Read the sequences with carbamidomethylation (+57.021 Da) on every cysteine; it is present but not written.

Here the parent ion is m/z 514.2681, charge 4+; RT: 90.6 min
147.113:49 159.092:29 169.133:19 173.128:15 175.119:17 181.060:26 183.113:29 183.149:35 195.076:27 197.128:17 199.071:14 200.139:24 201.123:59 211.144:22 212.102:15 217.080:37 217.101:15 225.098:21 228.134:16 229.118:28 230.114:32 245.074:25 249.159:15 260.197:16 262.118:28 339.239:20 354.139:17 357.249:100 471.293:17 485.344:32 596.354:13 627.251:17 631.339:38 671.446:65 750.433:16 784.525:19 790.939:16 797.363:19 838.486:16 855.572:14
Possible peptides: {"TQDESWSHEVAISVKPLK": "secure, 99%"}
Theoretical neutral mass: 2053.0480 Da
Bonds covered: 9 of 17
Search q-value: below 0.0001
Observed mass: 2053.043 Da
Residues the ladder does not order: T1-Q2, D3-E4, S5-V10, S13-V14
Ion assignments: {"147.113": "y1", "159.092": "Imm-W", "212.102": "b2-18", "230.114": "b2", "260.197": "y2", "339.239": "y3-18", "354.139": "internal-SHE", "357.249": "y3", "485.344": "y4", "627.251": "b11-17^2+", "671.446": "y6", "784.525": "y7", "790.939": "y14^2+", "855.572": "y8"}

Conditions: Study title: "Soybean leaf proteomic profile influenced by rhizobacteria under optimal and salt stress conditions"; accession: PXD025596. Species of origin: Glycine max. Leaf protein extracted with a plant total protein kit after methanol/acetone washes, tryptic digestion, shotgun LC-MS/MS on Orbitrap, Mascot search against soybean RefSeq. Sample conditions: material: leaf; setting: growth chamber, vermiculite; time: 28 days after planting. Protease for the digest: trypsin. Spectra were acquired on Q Exactive HF.